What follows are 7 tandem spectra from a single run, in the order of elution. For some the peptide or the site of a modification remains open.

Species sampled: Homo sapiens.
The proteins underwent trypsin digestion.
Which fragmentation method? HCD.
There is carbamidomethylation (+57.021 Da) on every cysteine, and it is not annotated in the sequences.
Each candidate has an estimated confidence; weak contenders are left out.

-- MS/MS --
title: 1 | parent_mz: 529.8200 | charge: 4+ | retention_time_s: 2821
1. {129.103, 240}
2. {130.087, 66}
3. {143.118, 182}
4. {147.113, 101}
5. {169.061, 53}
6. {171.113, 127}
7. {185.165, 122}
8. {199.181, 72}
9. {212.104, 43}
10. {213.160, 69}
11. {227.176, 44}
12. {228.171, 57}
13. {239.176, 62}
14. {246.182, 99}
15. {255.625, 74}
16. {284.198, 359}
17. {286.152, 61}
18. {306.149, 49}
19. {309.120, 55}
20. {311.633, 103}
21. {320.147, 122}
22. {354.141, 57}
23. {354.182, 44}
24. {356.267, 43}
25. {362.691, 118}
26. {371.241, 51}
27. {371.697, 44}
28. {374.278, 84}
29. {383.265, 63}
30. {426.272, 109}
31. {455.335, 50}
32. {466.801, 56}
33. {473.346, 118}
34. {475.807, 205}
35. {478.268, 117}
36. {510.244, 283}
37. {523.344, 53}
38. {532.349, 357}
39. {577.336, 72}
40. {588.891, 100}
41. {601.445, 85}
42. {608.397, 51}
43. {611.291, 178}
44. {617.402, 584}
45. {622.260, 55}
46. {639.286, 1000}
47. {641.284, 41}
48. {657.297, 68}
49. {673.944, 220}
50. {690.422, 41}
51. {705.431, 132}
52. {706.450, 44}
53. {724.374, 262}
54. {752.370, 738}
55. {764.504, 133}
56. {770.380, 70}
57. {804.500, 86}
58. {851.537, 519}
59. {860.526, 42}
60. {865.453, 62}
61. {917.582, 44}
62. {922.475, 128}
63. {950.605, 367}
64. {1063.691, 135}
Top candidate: EGANREILGIIVSYKVKVK
Match confidence: confident, 99%
Modified residues: none
Elemental formula: C96H166N26O27
Protein's organism: Homo sapiens
Neutral mass: 2115.251 Da
Order not shown by the fragments: E1-E6
Fragment matches:
639.286: b6-H2O
752.370: b7-H2O
617.402: y11²⁺
851.537: y7
950.605: y8
284.198: ILG internal
532.349: y9²⁺
510.244: b5-H2O
129.103: y1-H2O
673.944: y12²⁺
475.807: y8²⁺
143.118: LG-CO internal
1063.691: y9
764.504: y6
922.475: b9-H2O
171.113: LG internal
320.147: b6-H2O²⁺
185.165: IV-CO internal
473.346: y4
478.268: VSYK internal
426.272: y7²⁺
147.113: y1
588.891: y10²⁺
246.182: y2
601.445: y5
374.278: y3
255.625: b5-H2O²⁺
199.181: IL-CO internal
770.380: b7
213.160: IV internal
657.297: b6
130.087: y1-NH3
383.265: GIIV internal
865.453: b8-H2O
286.152: RE internal
228.171: y2-H2O
354.141: b4-H2O
466.801: y8-H2O²⁺
169.061: b2-H2O
523.344: y9-H2O²⁺
608.397: y11-H2O²⁺
455.335: y4-H2O
227.176: IL internal
356.267: y3-H2O

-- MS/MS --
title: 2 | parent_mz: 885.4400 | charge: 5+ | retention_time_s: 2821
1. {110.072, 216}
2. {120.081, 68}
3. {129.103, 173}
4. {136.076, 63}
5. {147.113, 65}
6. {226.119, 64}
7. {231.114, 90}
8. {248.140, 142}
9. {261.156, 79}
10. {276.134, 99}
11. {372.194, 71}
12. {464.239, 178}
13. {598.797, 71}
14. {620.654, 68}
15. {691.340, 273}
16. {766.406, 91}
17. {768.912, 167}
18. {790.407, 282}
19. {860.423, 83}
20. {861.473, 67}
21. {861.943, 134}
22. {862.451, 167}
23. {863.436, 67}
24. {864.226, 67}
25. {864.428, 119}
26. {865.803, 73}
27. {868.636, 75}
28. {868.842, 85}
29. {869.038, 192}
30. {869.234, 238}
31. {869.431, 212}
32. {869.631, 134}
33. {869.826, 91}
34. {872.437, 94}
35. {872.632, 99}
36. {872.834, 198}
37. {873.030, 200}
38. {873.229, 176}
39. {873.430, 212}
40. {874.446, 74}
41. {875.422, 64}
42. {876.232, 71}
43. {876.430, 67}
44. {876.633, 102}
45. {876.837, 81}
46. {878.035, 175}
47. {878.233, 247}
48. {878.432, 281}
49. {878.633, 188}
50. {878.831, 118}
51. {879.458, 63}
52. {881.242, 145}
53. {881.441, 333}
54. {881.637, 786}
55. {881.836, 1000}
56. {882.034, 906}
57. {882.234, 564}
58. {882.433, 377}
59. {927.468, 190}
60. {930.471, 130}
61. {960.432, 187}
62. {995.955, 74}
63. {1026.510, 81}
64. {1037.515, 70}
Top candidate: [Acetyl]-QFLMSDKPLHLEASLDKEIYYHGEPISVNVHVTNNTNK
Match confidence: tentative, 45%
Could also be: QFLMSDK[Acetyl]PLHLEASLDKEIYYHGEPISVNVHVTNNTNK (doubtful, 5%); QFLMSDKPLHLEASLDK[Acetyl]EIYYHGEPISVNVHVTNNTNK (doubtful, 5%); something else (tentative, 45%)
These differ only in where the modification sits.
Neutral mass: 4422.164 Da
Fragment matches for the first candidate:
790.407: y7
691.340: y6
110.072: H immonium
927.468: y8
464.239: y8²⁺
129.103: y1-H2O
862.451: y16²⁺ iso1
768.912: y14²⁺
861.943: y16²⁺
930.471: y17²⁺
261.156: y2
120.081: F immonium
620.654: y17³⁺
147.113: y1
136.076: Y immonium

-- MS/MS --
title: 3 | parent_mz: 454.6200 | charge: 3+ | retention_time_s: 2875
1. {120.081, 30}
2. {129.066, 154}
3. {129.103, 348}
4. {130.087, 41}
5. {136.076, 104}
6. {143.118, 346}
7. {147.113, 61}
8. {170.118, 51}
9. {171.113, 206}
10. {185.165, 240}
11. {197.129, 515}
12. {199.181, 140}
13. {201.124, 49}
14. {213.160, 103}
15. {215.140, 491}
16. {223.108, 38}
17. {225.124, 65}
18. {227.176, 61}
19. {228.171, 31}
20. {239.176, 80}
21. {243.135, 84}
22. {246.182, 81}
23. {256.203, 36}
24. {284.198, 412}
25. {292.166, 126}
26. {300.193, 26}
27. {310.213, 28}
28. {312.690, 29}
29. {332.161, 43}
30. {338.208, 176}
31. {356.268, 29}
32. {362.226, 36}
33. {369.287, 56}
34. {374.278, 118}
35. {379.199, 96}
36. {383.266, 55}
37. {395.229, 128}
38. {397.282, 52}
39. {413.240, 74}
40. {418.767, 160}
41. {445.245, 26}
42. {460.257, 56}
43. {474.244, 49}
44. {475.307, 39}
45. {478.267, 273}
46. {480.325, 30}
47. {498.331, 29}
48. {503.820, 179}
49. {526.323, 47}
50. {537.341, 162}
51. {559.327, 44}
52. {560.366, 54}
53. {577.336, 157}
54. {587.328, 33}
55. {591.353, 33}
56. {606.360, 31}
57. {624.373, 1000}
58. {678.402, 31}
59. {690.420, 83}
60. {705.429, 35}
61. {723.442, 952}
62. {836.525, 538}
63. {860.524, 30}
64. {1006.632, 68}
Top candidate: EILGIIVSYKVK
Match confidence: confident, 99%
Modified residues: none
Elemental formula: C65H112N14O17
Protein's organism: Homo sapiens
Neutral mass: 1360.838 Da
Order not shown by the fragments: E1-I2
Fragment matches:
624.373: y5
723.442: y6
836.525: y7
215.140: a2
284.198: ILG internal
129.103: y1-H2O
143.118: LG-CO internal
478.267: VSYK internal
185.165: IV-CO internal
171.113: LG internal
503.820: y9²⁺
338.208: b3-H2O
537.341: y4
418.767: y7²⁺
199.181: IL-CO internal
395.229: b4-H2O
292.166: YK internal
374.278: y3
136.076: Y immonium
213.160: IV internal
379.199: SYK internal
243.135: b2
246.182: y2
413.240: b4
1006.632: y9
225.124: b2-H2O
147.113: y1
227.176: IL internal
383.266: GIIV internal
560.366: y10²⁺
397.282: ILGI internal
526.323: b5
130.087: y1-NH3
475.307: y8²⁺
362.226: y6²⁺
705.429: y6-H2O
228.171: y2-H2O
606.360: y5-H2O
498.331: a5
312.690: y5²⁺
356.268: y3-H2O
300.193: IVS internal

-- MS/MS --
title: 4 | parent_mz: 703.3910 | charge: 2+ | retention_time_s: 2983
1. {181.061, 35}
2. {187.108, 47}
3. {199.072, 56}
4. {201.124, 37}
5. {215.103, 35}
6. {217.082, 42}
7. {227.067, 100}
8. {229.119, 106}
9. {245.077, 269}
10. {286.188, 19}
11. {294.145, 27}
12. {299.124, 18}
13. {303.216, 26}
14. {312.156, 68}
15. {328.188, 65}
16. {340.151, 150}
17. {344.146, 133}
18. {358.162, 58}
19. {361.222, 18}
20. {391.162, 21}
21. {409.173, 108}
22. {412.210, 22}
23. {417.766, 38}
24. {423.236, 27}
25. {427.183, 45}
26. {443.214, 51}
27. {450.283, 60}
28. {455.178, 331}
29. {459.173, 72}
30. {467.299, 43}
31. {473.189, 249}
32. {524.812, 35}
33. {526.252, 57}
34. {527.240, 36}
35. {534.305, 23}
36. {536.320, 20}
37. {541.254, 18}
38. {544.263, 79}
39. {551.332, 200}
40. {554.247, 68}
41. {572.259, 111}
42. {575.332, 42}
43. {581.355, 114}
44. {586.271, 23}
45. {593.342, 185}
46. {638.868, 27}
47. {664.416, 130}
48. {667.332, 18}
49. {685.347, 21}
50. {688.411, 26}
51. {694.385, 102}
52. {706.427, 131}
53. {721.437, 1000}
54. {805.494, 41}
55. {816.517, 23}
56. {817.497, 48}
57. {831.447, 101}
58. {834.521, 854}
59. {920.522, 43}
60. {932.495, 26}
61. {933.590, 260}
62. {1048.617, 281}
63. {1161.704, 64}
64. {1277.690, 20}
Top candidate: EDLDVLGLTFRK
Match confidence: confident, 99%
Modified residues: none
Elemental formula: C63H104N16O20
Protein's organism: Homo sapiens
Neutral mass: 1404.767 Da
Order not shown by the fragments: R11-K12
Fragment matches:
721.437: y6
834.521: y7
455.178: b4-H2O
1048.617: y9
245.077: b2
933.590: y8
473.189: b4
551.332: y4
340.151: b3-H2O
344.146: DLD internal
664.416: y5
581.355: y10²⁺
572.259: b5
229.119: DL internal
694.385: prec-H2O²⁺
227.067: b2-H2O
544.263: a5
554.247: b5-H2O
328.188: LDV internal
1161.704: y10
450.283: y3
358.162: b3
443.214: DLDV internal
817.497: y7-NH3
187.108: DV-CO internal
467.299: y8²⁺
217.082: a2
417.766: y7²⁺
201.124: DL-CO internal
215.103: DV internal
524.812: y9²⁺
638.868: y11²⁺
303.216: y2
534.305: y4-NH3
816.517: y7-H2O
685.347: b6
286.188: y2-NH3
361.222: y6²⁺
667.332: b6-H2O

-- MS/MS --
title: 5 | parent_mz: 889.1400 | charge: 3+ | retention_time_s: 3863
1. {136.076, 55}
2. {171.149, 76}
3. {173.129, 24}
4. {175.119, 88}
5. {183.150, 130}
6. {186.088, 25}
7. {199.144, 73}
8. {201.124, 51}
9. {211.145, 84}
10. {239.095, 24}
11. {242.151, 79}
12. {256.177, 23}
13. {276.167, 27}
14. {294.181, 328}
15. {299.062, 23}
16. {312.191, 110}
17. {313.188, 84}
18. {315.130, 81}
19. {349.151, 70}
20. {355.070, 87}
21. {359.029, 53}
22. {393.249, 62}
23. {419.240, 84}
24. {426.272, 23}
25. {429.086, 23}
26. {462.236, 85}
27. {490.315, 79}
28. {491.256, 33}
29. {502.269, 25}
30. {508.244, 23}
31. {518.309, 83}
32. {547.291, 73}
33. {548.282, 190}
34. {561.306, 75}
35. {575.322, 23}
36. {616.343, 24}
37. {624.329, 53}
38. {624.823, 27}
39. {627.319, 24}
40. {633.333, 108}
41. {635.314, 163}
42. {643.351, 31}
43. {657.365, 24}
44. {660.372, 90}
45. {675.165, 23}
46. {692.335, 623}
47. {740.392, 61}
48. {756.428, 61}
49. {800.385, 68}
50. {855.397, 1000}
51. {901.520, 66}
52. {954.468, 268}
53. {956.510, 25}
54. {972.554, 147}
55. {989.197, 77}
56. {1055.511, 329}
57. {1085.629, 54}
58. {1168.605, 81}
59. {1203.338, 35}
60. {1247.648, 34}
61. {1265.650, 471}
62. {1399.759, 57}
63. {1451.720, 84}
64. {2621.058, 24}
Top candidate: VVSNFILQALQGEPLTVYGSGSQTR isolated at M+1
Match confidence: fairly confident, 90%
Modified residues: none
Elemental formula: C118H190N32O38
Protein's organism: Homo sapiens
Neutral mass: 2664.398 Da (M+1 peak)
Order not shown by the fragments: S3-F5, L7-Q8, G12-E13, S22-Q23
Fragment matches:
855.397: y8
692.335: y7
1265.650: y12
1055.511: y10
294.181: PLT-H2O internal
954.468: y9
548.282: y5
635.314: y6
972.554: b9
183.150: PL-CO internal
312.191: PLT internal
633.333: y12²⁺
660.372: b6
175.119: y1
462.236: SNFI internal
313.188: LQA internal
1451.720: y14
211.145: PL internal
1168.605: y11
315.130: QGE internal
242.151: LQ internal
171.149: a2
199.144: b2
547.291: b5
349.151: SNF internal
901.520: b8
756.428: b7-NH3
1399.759: b13
136.076: Y immonium
1085.629: b10
624.329: y12-H2O²⁺
201.124: TV internal
1247.648: y12-H2O
491.256: y4
643.351: b6-NH3
276.167: y2
624.823: y12-NH3²⁺
186.088: QG internal
173.129: TV-CO internal
426.272: ILQA internal

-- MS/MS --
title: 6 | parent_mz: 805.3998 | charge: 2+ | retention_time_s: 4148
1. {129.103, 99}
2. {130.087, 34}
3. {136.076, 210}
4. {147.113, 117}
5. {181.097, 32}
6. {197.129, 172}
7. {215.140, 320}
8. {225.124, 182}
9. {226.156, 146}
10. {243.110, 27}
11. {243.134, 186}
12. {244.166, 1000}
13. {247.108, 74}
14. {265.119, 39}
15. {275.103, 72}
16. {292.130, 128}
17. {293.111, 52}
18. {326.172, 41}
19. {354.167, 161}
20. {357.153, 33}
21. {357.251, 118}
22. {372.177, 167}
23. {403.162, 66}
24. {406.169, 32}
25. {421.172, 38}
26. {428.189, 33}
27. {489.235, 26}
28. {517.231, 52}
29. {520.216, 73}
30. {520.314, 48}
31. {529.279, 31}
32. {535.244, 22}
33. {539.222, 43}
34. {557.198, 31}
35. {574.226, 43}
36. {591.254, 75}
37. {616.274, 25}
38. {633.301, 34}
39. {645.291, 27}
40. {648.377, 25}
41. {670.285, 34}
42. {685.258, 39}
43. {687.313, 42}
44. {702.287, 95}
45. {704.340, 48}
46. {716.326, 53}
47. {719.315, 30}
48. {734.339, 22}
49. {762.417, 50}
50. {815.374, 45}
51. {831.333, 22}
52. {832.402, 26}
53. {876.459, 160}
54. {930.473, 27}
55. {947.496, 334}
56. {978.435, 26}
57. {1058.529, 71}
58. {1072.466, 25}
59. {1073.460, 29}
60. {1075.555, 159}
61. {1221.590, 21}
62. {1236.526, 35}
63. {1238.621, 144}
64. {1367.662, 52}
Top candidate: ELEYQANNQYIPK
Match confidence: confident, 99%
Modified residues: none
Elemental formula: C72H108N18O24
Protein's organism: Homo sapiens
Neutral mass: 1608.785 Da
Order not shown by the fragments: E1-L2
Fragment matches:
244.166: y2
947.496: y8
215.140: a2
136.076: Y immonium
243.134: b2
225.124: b2-H2O
372.177: b3
354.167: b3-H2O
876.459: y7
1075.555: y9
226.156: y2-H2O
1238.621: y10
292.130: YQ internal
357.251: y3
147.113: y1
129.103: y1-H2O
520.216: NNQY internal
1058.529: y9-NH3
403.162: EYQ-H2O internal
716.326: b6-H2O
517.231: b4-H2O
1367.662: y11
762.417: y6
520.314: y4
421.172: EYQ internal
1236.526: b10-NH3
130.087: y1-NH3
357.153: NNQ internal
428.189: QANN internal
1073.460: b9-NH3
930.473: y8-NH3
243.110: NQ internal
645.291: b5-H2O
648.377: y5
1072.466: b9-H2O
535.244: b4
734.339: b6
1221.590: y10-NH3

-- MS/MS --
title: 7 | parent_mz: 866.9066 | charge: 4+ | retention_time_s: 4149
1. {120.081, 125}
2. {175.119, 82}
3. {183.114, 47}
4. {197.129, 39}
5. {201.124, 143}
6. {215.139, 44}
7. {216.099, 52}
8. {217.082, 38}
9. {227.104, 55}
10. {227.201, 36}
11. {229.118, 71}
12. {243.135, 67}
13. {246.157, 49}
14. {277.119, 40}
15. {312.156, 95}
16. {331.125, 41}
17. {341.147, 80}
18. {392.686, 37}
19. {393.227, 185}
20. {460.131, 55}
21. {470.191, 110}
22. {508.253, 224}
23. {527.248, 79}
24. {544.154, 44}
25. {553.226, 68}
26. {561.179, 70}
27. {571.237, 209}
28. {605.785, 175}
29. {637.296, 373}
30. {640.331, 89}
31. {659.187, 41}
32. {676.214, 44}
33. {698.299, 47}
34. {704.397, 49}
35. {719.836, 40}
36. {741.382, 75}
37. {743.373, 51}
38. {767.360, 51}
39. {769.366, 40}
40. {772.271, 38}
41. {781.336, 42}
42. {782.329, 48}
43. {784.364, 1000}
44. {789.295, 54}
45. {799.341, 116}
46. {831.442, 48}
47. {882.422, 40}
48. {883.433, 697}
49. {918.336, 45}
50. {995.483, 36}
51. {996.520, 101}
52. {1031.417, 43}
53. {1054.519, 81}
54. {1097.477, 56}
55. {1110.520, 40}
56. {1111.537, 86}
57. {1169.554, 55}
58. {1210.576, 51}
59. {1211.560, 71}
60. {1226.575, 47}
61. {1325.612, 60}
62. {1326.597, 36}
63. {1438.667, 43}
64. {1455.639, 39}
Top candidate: EVPENETPVDTNLIELDTNDDDIVFEDFAR
Match confidence: confident, 99%
Modified residues: none
Elemental formula: C149H226N36O59
Protein's organism: Homo sapiens
Neutral mass: 3463.597 Da
Order not shown by the fragments: E1-V2, P3-E6, P8-V9, D10-T11, N12-L13, I14-T18, N19-D20
Fragment matches:
784.364: y6
883.433: y7
637.296: y5
508.253: y4
571.237: PENET internal
393.227: y3
201.124: a2
120.081: F immonium
799.341: b7
470.191: PENE internal
996.520: y8
312.156: PVD internal
640.331: PVDTNL internal
1111.537: y9
175.119: y1
341.147: PEN internal
527.248: PVDTN internal
1211.560: b11
229.118: b2
243.135: IE internal
460.131: NDDD internal
227.104: PE internal
1169.554: y20-NH3²⁺
216.099: TN internal
246.157: y2
782.329: b7-NH3
1226.575: y10
698.299: b6
215.139: IE-CO internal
1438.667: b13
781.336: b7-H2O
331.125: DTN internal
277.119: FE internal
1455.639: y12
197.129: VP internal
217.082: DT internal
392.686: y6²⁺
995.483: b9